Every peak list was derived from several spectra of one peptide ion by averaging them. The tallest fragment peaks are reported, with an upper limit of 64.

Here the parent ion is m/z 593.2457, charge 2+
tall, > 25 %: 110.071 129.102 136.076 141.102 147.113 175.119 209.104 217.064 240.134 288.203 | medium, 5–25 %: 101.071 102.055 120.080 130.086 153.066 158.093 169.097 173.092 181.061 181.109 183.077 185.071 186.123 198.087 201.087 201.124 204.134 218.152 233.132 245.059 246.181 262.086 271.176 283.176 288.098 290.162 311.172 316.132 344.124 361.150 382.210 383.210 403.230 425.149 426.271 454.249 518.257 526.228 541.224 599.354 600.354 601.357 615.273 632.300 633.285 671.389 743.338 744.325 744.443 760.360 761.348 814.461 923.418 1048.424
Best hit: M[Oxidation]NYQN[Deamidated]DDLR
Posterior probability: 0.90
Other possibilities: M[Oxidation]N[Deamidated]YQNDDLR - 0.10
The doubt is over which residue is modified.
Molecular formula: C47H72N14O20S
Cleavages seen: 7 of 8
Protein's organism: Escherichia coli
Labelled peaks (first sequence):
- Imm-Q, 101.071
- Imm-Y, 136.076
- y1-NH3, 158.093
- y1, 175.119
- b2-CH4SO, 198.087
- b2-NH3, 245.059
- b2, 262.086
- y2-NH3, 271.176
- y2, 288.203
- b3-CH4SO, 361.150
- y3, 403.230
- b3, 425.149
- y4, 518.257
- y5-H2O, 615.273
- y5, 633.285
- y6-H2O, 743.338
- y6, 761.348

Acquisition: Sample: Escherichia coli. Fragmentation used: HCD.